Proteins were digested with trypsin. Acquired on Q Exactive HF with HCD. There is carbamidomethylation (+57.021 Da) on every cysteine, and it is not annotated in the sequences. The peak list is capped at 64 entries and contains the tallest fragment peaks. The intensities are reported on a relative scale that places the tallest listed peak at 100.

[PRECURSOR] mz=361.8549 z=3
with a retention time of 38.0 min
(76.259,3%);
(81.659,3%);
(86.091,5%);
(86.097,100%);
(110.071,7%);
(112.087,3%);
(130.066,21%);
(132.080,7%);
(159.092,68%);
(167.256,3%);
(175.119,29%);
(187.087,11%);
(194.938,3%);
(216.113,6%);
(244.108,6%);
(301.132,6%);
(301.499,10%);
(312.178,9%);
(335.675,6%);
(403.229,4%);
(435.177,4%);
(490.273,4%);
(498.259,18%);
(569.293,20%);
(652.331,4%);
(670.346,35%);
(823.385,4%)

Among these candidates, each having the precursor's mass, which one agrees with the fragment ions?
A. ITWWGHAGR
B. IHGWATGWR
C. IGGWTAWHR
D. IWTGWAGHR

C, namely IGGWTAWHR. b and y ions matched: 1 for A, 1 for B, 6 for C and 2 for D.

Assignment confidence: 0.99
Peak identities:
- imm. L/I, 86.097
- imm. H, 110.071
- imm. R-NH3, 112.087
- imm. W, 159.092
- y1, 175.119
- internal GW-CO, 216.113
- internal GW, 244.108
- internal GGW, 301.132
- y2, 312.178
- y5++, 335.675
- y3, 498.259
- y4, 569.293
- y5-H2O, 652.331
- y5, 670.346